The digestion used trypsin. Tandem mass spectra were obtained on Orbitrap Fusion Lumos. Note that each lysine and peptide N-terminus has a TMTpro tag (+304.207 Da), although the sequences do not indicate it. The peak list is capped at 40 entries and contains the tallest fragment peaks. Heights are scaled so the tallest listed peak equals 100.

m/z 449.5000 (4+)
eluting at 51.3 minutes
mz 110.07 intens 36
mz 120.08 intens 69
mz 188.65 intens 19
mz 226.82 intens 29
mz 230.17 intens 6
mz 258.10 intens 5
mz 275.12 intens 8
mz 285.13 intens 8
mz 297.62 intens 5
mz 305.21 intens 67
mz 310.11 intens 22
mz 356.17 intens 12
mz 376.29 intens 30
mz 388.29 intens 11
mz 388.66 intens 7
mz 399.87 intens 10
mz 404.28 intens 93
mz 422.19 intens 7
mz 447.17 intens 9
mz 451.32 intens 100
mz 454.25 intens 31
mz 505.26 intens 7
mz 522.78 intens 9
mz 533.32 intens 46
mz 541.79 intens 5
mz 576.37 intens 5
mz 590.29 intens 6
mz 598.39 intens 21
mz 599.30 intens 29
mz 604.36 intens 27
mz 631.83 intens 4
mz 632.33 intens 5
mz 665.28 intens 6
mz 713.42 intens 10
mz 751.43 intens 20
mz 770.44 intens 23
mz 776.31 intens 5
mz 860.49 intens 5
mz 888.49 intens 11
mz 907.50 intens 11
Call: VQ[+0.9840]AFHHGDFK
Posterior probability: 0.99
Could also be: none in contention
Modified residues: deamidation on Q2
Chemical formula: C71[13C]14H125N17[15N]4O21
Error: -0.1 ppm
Bond coverage: 9 of 9
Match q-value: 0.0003
From protein: Alkyl hydroperoxide reductase C (ahpC, Q6MK92)
Position in protein: 14-23
Residues the ladder does not order: none
Annotated peaks: 110.07 (H immonium); 120.08 (F immonium); 275.12 (int HH); 285.13 (int FH); 305.21 (whole tag); 310.11 (int HGD); 356.17 (int AFH); 376.29 (a1); 399.87 (b8^3+); 404.28 (b1); 422.19 (int FHH); 447.17 (int HHGD); 451.32 (y1); 454.25 (y5^2+); 522.78 (y6^2+); 533.32 (b2); 541.79 (b7^2+); 576.37 (a3); 590.29 (b8-H2O^2+); 598.39 (y2); 599.30 (b8^2+); 604.36 (b3); 631.83 (y8^2+); 632.33 (y8^2+ isotope); 713.42 (y3); 751.43 (b4); 770.44 (y4); 860.49 (a5); 888.49 (b5); 907.50 (y5)